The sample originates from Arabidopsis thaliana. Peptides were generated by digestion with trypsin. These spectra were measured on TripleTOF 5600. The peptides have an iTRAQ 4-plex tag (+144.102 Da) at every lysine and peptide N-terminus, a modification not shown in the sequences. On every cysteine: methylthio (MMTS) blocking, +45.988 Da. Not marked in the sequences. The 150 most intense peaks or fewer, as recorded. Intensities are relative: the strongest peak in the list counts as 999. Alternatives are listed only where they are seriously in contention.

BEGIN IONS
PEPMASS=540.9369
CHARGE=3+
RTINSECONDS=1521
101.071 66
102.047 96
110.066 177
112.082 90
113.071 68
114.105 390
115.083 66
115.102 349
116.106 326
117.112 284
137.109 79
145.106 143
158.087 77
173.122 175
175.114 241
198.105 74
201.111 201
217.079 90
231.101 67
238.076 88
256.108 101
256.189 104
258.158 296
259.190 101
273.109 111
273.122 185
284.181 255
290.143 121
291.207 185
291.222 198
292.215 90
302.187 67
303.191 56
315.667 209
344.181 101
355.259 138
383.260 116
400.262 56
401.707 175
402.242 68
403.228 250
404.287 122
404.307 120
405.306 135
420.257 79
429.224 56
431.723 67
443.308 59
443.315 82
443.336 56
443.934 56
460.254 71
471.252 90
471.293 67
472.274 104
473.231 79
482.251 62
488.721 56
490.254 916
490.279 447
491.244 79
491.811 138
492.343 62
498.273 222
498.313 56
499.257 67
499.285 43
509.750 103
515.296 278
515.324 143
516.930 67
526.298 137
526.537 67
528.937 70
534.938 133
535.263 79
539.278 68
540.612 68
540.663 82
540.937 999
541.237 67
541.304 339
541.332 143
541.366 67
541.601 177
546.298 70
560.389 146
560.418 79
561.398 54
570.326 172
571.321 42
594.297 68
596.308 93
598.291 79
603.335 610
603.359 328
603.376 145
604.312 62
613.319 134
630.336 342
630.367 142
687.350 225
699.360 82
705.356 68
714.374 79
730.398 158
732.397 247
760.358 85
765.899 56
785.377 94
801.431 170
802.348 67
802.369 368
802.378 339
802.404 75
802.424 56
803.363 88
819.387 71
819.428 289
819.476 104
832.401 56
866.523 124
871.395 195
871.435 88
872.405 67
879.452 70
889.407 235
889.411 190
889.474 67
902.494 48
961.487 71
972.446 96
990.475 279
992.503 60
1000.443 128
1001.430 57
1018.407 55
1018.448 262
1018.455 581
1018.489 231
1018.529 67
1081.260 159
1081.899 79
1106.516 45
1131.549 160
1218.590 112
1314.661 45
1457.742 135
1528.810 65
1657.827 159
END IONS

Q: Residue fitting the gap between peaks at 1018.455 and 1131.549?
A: The gap equals 113.094 and corresponds to leucine or isoleucine (L/I), which has a residue mass of 113.084.

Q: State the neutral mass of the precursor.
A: The expression (m/z − 1.00728) × 3 evaluates to 1619.789 Da.

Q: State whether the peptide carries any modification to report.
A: No modification to report.

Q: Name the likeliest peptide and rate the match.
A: {"RVDDGDSEISLDR": "confident"}

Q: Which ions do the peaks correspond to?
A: 114.105 = tag reporter, 115.102 = tag reporter, 116.106 = tag reporter, 117.112 = tag reporter, 258.158 = b3++, 273.122 = y2-NH3, 290.143 = y2, 315.667 = b4++, 344.181 = b5++, 383.260 = b2-NH3, 401.707 = y7-NH3++, 403.228 = y3, 473.231 = y4-NH3, 490.254 = y4, 498.273 = b3-NH3, 515.296 = b3, 534.938 = prec-H2O+++, 535.263 = prec-NH3+++, 540.937 = prec+++, 603.335 = y5, 630.336 = b4, 687.350 = b5, 714.374 = y6-H2O, 732.397 = y6, 802.378 = b6, 802.404 = y7-NH3, 819.428 = y7, 871.395 = b7-H2O, 872.405 = b7-H2O iso1, 889.411 = b7, 1000.443 = b8-H2O, 1001.430 = b8-NH3, 1018.455 = b8, 1131.549 = b9, 1218.590 = b10

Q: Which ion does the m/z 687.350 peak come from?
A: Identity of m/z 687.350: b5 - the first 5 residues (RVDDG), charge 1+.

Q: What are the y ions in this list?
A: y2, y3, y4, y5, y6 and y7.